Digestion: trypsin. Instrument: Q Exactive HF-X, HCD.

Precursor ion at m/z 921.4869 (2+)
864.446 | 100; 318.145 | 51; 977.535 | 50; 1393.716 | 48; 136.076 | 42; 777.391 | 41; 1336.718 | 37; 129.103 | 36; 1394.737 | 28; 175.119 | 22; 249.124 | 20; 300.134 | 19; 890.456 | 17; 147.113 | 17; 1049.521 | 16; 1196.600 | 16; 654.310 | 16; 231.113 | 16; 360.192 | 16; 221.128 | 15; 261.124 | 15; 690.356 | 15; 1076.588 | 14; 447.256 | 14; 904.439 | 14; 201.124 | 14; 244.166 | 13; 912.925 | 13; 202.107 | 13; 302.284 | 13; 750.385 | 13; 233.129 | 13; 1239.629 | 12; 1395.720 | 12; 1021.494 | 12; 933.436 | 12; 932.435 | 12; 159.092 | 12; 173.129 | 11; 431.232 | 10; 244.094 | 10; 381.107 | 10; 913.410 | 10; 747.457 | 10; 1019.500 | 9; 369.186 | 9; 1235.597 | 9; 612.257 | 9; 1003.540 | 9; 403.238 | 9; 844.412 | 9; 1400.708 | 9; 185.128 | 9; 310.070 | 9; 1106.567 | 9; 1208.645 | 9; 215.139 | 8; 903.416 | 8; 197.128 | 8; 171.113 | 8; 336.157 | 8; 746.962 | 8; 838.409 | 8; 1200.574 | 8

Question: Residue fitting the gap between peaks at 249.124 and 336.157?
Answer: Between the peaks lies a gap of 87.033, matching serine (S), for which the residue mass is 87.032.

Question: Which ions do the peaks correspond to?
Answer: 129.103 = y1-H2O, 136.076 = imm. Y, 147.113 = y1, 171.113 = internal-LG, 173.129 = internal-SL-CO, 201.124 = internal-SL, 221.128 = a2, 231.113 = b2-H2O, 233.129 = internal-PY-CO, 249.124 = b2, 261.124 = internal-PY, 318.145 = b3-H2O, 336.157 = b3, 360.192 = internal-PYV, 431.232 = b4-H2O, 654.310 = y5, 864.446 = y7, 977.535 = y8, 1076.588 = y9, 1336.718 = y11

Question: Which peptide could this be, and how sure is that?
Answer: FTSLGPYVLPISEQYK
Certainty: 99%
Lower-ranked matches: none in contention

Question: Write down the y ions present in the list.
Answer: y1, y5, y7, y8, y9 and y11.

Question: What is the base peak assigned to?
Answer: The ion observed at m/z 864.446 is y7. It represents the last 7 residues (PISEQYK), charge 1+.

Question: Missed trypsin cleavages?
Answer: No missed cleavages.